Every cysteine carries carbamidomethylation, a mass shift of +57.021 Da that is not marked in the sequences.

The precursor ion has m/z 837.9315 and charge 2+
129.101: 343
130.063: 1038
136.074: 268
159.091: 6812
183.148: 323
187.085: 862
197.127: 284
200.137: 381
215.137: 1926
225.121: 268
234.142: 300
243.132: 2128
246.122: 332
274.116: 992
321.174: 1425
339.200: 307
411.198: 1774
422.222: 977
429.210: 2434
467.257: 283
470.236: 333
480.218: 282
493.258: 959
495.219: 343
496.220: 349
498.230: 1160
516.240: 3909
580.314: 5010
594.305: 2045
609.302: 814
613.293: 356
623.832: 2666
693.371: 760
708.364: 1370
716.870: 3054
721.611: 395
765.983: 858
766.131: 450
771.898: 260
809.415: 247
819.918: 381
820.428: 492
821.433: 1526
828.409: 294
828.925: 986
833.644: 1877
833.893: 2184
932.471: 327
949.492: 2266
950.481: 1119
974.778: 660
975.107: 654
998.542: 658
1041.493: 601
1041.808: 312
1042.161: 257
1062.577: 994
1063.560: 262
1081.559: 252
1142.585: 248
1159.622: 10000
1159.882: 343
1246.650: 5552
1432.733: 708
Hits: {"ELWSPIQQVTATSSK": "confident, 99%"}
Chemical formula: C74H119N19O25
Error: -8.4 ppm
Cleavages seen: 12 of 14
Protein's organism: Homo sapiens
Neutral mass: 1673.848 Da
Fragment matches: 234.142: y_2+, 321.174: y_3+, 422.222: y_4+, 493.258: y_5+, 594.305: y_6+, 693.371: y_7+, 821.433: y_8+, 949.492: y_9+, 1062.577: y_10+, 1159.622: y_11+, 580.314: y_11++, 1246.650: y_12+, 623.832: y_12++, 1432.733: y_13+, 716.870: y_13++, 243.132: b_2+, 429.210: b_3+, 516.240: b_4+, 613.293: b_5+, 1081.559: b_9+, 129.101: y_1-H2O+, 1142.585: y_11-NH3+, 225.121: b_2-H2O+, 411.198: b_3-H2O+, 498.230: b_4-H2O+, 708.364: b_6-H2O+, 215.137: a_2+, 828.925: precursor-H2O++, 246.122: internal WS-CO, 274.116: internal WS, 339.200: internal PIQ, 467.257: internal PIQQ, 159.091: imm. W

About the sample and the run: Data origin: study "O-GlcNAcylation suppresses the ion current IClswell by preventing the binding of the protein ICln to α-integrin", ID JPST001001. The biological material was derived from Homo sapiens. The protease used was trypsin. Instrument for these spectra: Q Exactive.